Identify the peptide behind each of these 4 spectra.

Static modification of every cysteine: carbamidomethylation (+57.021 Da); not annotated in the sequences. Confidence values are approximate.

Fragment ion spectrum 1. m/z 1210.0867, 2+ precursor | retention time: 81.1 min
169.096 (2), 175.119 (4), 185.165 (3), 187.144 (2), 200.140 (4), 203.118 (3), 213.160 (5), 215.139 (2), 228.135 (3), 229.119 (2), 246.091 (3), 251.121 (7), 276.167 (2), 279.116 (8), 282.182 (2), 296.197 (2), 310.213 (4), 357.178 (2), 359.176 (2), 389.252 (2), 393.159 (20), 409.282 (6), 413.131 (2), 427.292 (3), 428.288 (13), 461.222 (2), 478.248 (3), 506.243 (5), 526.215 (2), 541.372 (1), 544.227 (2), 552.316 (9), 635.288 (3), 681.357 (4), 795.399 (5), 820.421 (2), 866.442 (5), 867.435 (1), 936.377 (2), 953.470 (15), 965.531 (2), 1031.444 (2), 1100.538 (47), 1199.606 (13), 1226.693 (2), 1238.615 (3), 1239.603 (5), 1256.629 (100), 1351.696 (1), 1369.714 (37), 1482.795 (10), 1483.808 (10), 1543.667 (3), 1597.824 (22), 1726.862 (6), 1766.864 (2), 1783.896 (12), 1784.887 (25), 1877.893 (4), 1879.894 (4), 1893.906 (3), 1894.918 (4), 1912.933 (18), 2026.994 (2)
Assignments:
ion	m/z
y11	1256.629
y9	1100.538
y12	1369.714
y16 isotope	1784.887
y14	1597.824
b3	393.159
y17	1912.933
y8	953.470
y10	1199.606
y16	1783.896
y13 isotope	1483.808
y13	1482.795
y4	552.316
b2	279.116
a2	251.121
y15	1726.862
y11-NH3	1239.603
y6	795.399
y7	866.442
b4	506.243
NI-CO internal	200.140
y17-H2O	1894.918
y5	681.357
y1	175.119
MN internal	246.091
a4	478.248
NI internal	228.135
b5	635.288
y11-H2O	1238.615
DL internal	229.119
y2	276.167
b8	936.377
LT internal	215.139
y3	389.252
NIE internal	357.178
b9-H2O	1031.444
y16-NH3	1766.864
MNI internal	359.176
LT-CO internal	187.144
y12-H2O	1351.696
Sequences that fit:
1. FMNIEGEDLIGVFSANEYLTR isolated at M+1 90%
Mods: none
Matched intensity: 85%

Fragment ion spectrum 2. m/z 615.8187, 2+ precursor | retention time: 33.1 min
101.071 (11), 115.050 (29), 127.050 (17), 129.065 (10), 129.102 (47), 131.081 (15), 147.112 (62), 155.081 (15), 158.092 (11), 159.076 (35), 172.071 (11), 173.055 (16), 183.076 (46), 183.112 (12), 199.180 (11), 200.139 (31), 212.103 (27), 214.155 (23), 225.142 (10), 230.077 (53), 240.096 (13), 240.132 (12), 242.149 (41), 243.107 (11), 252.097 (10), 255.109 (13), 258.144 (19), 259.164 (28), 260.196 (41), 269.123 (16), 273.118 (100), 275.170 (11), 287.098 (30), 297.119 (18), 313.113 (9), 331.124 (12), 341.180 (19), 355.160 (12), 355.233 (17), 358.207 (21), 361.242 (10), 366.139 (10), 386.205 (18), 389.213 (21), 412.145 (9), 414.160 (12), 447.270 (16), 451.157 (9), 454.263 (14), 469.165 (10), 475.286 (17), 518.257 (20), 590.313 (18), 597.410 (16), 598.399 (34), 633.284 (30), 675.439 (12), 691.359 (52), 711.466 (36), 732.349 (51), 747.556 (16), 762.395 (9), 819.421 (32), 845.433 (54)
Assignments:
ion	m/z
b3	273.118
y1	147.112
y7	845.433
y6	732.349
y1-H2O	129.102
b2	159.076
y5	633.284
a4	358.207
y3	389.213
y4	518.257
y2-NH3	258.144
b4	386.205
a2	131.081
b3-H2O	255.109
y2	275.170
imm(Q)	101.071
Sequences that fit:
1. TGNIIVDENQK 99%
Mods: none
Matched intensity: 36%

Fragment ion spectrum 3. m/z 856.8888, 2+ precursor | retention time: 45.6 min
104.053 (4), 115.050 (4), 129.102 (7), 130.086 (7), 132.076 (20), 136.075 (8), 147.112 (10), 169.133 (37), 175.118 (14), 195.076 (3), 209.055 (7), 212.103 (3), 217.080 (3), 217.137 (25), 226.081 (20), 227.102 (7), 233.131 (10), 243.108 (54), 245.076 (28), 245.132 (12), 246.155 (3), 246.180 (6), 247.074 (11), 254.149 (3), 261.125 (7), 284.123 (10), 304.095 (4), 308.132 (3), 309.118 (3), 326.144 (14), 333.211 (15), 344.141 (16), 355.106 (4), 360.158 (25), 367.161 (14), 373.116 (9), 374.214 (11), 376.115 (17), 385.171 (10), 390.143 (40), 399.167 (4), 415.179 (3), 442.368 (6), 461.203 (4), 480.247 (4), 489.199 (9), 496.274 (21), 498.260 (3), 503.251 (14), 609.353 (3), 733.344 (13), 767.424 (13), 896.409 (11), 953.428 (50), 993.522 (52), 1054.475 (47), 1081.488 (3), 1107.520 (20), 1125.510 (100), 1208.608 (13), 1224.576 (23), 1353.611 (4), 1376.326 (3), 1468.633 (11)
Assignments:
ion	m/z
y10	1125.510
y8	953.428
y9	1054.475
DE internal	245.076
b3	360.158
a2	217.137
y11	1224.576
y10-H2O	1107.520
MDE internal	376.115
DEV internal	344.141
y4	503.251
y1	175.118
y6	733.344
b2	245.132
MD internal	247.074
y3	374.214
y7	896.409
y13	1468.633
b4	489.199
imm(Y)	136.075
y12	1353.611
imm(M)	104.053
a4	461.203
DEVA internal	415.179
y2	246.155
DE-CO internal	217.080
b10	1081.488
Sequences that fit:
1. LMDEVATGYTEEQAR 99%
Mods: none
Matched intensity: 52%
Looks chimeric with: NQM(+15.99)ITNPEGTIYSVK/2 at m/z 855.92, with y1 147.112, b2 243.108, y2 246.180, y3 333.211, b3 390.143, y4 496.274, y5 609.353, y7 767.424, y9 993.522, y11 1208.608

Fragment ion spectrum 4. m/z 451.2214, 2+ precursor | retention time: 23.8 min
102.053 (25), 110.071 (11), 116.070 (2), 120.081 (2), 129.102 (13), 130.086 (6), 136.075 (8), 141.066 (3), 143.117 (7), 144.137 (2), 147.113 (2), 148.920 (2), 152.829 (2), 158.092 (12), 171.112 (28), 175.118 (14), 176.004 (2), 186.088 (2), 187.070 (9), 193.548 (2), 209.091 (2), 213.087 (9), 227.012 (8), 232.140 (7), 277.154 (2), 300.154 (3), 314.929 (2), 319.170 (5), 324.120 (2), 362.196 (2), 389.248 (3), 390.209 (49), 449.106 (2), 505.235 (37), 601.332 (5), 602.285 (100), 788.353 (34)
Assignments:
ion	m/z
y6	602.285
y4	390.209
y5	505.235
y8	788.353
b2	171.112
imm(E)	102.053
y1	175.118
y1-NH3	158.092
PD internal	213.087
GE internal	187.070
y2	232.140
a2	143.117
y3	319.170
b3	300.154
Sequences that fit:
1. LGEPDASGR 99%
Mods: none
Matched intensity: 79%

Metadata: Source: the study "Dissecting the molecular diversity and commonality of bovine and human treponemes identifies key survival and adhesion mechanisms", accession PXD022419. Digested with trypsin. The measurements were made on Q Exactive.